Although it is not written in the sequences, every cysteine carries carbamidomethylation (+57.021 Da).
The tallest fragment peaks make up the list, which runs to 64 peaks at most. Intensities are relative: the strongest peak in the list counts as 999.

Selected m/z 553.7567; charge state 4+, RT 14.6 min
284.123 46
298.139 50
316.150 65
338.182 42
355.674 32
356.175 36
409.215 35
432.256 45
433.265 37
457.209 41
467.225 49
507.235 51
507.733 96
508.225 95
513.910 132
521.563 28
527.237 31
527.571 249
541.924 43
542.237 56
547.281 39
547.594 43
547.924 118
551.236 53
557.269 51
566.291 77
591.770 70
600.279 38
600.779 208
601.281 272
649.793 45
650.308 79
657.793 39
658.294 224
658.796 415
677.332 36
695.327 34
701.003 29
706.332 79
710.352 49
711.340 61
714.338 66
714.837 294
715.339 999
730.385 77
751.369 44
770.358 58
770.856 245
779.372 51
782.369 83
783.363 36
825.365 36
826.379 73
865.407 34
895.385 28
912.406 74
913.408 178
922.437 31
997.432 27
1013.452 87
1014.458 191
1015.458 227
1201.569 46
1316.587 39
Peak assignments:
- y2 +YR, 338.18
- y3 +E, 467.23
- y4 +V, 566.29
- y5 +E, 695.33
- y6 +S, 782.37
- y7 +M, 913.41
- y7^2, 457.21
- b10^2, 551.24
- b11^2 +V, 600.78
- b12^2 +V, 650.31
- y5-H2O, 677.33
- y7-H2O, 895.39
- b10-H2O^2, 542.24
- b11-H2O^2, 591.77
- b11^2 M+1, 601.28
Best hit: VHGTSEHHDTVVMSEVEYR
Confidence: good, 90%
Formula: C93H142N28O33S; Mass error: -1.7 ppm; Explained intensity: 21%; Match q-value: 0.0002; From protein: WD domain, G-beta repeat protein (MXAN_4130, Q1D4W8); Residues: 1283-1301; Organism: Myxococcus xanthus; Observed mass: 2210.998 Da; Order taken from the database: V1-T10, Y18-R19
Another precursor seems to contribute: TQIDSVTSDYDREK (3+, m/z 552.93): y3 432.26, y4 547.28, y7 912.41, y8 1013.45

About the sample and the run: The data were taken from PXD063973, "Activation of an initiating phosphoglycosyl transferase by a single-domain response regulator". The sample is from Myxococcus xanthus DK 1622. Sample conditions: strain: DK1622 background; material: cells. The digestion used trypsin. Note that the data were acquired on Orbitrap Exploris 480 with HCD fragmentation.